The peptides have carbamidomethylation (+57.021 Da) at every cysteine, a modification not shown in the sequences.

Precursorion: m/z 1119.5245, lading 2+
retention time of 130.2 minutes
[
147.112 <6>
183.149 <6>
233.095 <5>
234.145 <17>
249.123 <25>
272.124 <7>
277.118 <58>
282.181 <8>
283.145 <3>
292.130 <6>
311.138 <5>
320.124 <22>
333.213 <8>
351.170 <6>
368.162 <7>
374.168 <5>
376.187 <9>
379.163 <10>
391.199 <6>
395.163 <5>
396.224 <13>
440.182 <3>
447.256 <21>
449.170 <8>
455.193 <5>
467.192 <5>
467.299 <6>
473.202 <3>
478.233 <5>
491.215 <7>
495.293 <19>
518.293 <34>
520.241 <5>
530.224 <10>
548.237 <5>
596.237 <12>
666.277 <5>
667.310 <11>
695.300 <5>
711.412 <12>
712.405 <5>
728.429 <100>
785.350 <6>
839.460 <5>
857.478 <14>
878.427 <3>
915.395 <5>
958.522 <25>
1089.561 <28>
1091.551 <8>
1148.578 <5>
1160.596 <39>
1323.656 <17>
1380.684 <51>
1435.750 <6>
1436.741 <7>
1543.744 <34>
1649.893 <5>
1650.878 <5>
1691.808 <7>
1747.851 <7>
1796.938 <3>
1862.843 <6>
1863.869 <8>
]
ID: FEVDGFYGYAMTEPIANVSK (prob. 99%)
Modifications: none | Calculated mass: 2237.0351 Da | Intensity explained: 81% | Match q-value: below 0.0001 | Source protein: Outer membrane beta-barrel domain-containing protein (B9G79_14360, A0A1Z3NB15) | Stretches of unproven order: F1-E2, P14-I15
Fragment assignments:
ion	m/z
y1	147.112
y2	234.145
y3	333.213
y4	447.256
y5	518.293
y7	728.429
y8	857.478
y9	958.522
y10	1089.561
y11	1160.596
y12	1323.656
y13	1380.684
y14	1543.744
y16	1747.851
y17	1862.843
b2	277.118
b3	376.187
b4	491.215
b5	548.237
b6	695.300
b8	915.395
y8-H2O	839.460
b4-H2O	473.202
b5-H2O	530.224
a2	249.123
a5	520.241
a6	667.310
internal MT	233.095
internal VDG	272.124
internal PIA	282.181
internal FY-CO	283.145
internal GYA	292.130
internal FY	311.138
internal DGF	320.124
internal GFY	368.162
internal PIAN	396.224
internal YGYA	455.193
internal YAMT	467.192
internal PIANV	495.293

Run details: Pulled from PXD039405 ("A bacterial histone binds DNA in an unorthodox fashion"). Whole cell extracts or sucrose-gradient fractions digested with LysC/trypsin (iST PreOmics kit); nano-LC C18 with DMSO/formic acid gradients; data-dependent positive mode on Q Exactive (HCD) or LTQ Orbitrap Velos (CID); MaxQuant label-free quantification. The sample: organism: Bdellovibrio bacteriovorus; material: cells; extract: whole cell extract; method: Q Exactive, HCD, 120 min gradient. The digesting enzyme was trypsin. Spectra were acquired by HCD fragmentation.